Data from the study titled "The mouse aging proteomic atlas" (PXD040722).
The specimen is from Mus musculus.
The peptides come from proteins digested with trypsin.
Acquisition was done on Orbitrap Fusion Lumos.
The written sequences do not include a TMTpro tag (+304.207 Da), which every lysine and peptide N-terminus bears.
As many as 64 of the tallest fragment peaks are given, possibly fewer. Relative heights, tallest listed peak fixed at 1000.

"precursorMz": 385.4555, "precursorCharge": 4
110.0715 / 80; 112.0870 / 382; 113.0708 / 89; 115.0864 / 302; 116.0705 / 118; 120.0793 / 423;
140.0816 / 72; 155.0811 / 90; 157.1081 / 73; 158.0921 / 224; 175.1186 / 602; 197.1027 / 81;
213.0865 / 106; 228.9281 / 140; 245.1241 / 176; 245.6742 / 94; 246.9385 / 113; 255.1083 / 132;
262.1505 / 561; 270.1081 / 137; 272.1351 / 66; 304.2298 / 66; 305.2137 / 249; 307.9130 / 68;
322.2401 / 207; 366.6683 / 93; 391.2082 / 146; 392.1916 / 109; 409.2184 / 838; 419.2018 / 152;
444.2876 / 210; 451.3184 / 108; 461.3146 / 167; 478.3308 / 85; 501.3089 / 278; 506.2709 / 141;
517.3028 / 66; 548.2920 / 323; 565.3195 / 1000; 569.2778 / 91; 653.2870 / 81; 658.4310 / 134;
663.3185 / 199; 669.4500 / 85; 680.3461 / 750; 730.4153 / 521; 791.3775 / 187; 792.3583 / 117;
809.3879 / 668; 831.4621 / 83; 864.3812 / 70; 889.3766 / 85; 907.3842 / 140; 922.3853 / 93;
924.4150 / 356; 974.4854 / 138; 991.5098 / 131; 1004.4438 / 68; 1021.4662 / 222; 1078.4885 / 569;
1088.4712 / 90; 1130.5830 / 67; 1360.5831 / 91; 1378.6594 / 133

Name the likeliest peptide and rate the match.
RGPDEDRFSR - firm, 99%

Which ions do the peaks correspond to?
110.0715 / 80 none; 112.0870 / 382 Imm-R-NH3; 113.0708 / 89 none; 115.0864 / 302 none; 116.0705 / 118 none; 120.0793 / 423 Imm-F;
140.0816 / 72 none; 155.0811 / 90 internal-GP; 157.1081 / 73 y1-H2O; 158.0921 / 224 y1-NH3; 175.1186 / 602 y1; 197.1027 / 81 none;
213.0865 / 106 internal-PD; 228.9281 / 140 none; 245.1241 / 176 y2-NH3; 245.6742 / 94 none; 246.9385 / 113 none; 255.1083 / 132 none;
262.1505 / 561 y2; 270.1081 / 137 internal-GPD; 272.1351 / 66 internal-DR; 304.2298 / 66 none; 305.2137 / 249 cleaved tag; 307.9130 / 68 none;
322.2401 / 207 none; 366.6683 / 93 none; 391.2082 / 146 y3-H2O; 392.1916 / 109 y3-NH3; 409.2184 / 838 y3; 419.2018 / 152 internal-DRF;
444.2876 / 210 none; 451.3184 / 108 none; 461.3146 / 167 b1; 478.3308 / 85 none; 501.3089 / 278 b2-NH3; 506.2709 / 141 none;
517.3028 / 66 none; 548.2920 / 323 y4-NH3; 565.3195 / 1000 y4; 569.2778 / 91 none; 653.2870 / 81 none; 658.4310 / 134 none;
663.3185 / 199 y5-NH3; 669.4500 / 85 none; 680.3461 / 750 y5; 730.4153 / 521 b4; 791.3775 / 187 y6-H2O; 792.3583 / 117 y6-NH3;
809.3879 / 668 y6; 831.4621 / 83 none; 864.3812 / 70 none; 889.3766 / 85 none; 907.3842 / 140 y7-NH3; 922.3853 / 93 none;
924.4150 / 356 y7; 974.4854 / 138 b6; 991.5098 / 131 none; 1004.4438 / 68 y8-NH3; 1021.4662 / 222 y8; 1078.4885 / 569 y9;
1088.4712 / 90 none; 1130.5830 / 67 b7; 1360.5831 / 91 none; 1378.6594 / 133 none

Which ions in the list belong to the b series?
b1, b4, b6 and b7.

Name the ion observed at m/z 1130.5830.
The peak at m/z 1130.5830 belongs to b7, i.e. the first 7 residues (RGPDEDR), charge 1+.

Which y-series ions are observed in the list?
y1, y2, y3, y4, y5, y6, y7, y8 and y9.

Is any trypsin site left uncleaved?
After R1 and R7; 2 in total.